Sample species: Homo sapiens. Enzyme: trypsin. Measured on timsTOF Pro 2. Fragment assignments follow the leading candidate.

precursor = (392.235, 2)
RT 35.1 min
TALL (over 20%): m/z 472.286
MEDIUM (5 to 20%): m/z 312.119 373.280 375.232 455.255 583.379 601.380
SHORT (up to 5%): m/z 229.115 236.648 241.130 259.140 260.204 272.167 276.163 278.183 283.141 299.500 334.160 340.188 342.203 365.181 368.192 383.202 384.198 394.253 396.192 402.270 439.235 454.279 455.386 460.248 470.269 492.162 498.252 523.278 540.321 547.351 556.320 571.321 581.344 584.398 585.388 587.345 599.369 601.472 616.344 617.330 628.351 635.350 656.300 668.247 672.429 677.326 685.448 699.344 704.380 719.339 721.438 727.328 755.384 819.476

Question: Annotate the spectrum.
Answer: 312.119 b3, 373.280 y3, 583.379 y5-H2O, 601.380 y5, 672.429 y6

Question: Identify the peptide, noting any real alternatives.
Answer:
- [Gln->pyro-Glu]-QAEVLIK [high, 95%]

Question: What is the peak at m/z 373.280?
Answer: The peak at m/z 373.280 comes from y3, that is, the last 3 residues (LIK), charge 1+.

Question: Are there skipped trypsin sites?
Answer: No missed cleavages.

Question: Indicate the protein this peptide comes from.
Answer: Centriolin (CNTRL, Q7Z7A1), residues 2259 to 2265.

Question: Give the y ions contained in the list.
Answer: y3, y5 and y6.